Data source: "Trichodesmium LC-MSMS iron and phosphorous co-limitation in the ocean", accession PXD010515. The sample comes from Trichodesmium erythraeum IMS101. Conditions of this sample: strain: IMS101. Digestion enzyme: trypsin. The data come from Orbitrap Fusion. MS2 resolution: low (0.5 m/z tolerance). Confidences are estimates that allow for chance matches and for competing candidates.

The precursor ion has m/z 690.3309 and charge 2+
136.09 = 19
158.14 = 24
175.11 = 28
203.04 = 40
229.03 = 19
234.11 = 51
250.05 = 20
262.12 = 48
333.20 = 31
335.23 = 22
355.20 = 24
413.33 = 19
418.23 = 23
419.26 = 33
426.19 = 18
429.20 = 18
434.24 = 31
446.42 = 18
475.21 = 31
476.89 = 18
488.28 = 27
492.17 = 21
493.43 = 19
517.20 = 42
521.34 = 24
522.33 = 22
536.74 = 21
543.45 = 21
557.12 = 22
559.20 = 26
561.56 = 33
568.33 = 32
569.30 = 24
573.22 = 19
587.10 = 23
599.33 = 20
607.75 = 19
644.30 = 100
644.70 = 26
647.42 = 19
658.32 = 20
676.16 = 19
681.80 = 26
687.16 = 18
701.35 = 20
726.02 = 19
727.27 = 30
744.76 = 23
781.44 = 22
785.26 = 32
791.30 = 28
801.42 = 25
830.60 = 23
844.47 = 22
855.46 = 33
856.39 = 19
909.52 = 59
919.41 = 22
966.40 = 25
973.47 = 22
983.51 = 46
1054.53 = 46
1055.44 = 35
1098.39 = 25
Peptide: NFAQQM[+15.9949]PLVC[+57.0215]R (prob. 0.99)
PTMs: oxidation on M6 and carbamidomethylation on C10; Chemical formula: C58H94N18O17S2; Precursor error: -1.0 ppm; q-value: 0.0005; Observed mass: 1378.647 Da
Explained peaks: y1 = 175.11, y2 = 335.23, y3 = 434.24, y5 = 644.30, y6 = 791.30, y7 = 919.41, b2 = 262.12, b3 = 333.20, y1-NH3 = 158.14, a2 = 234.11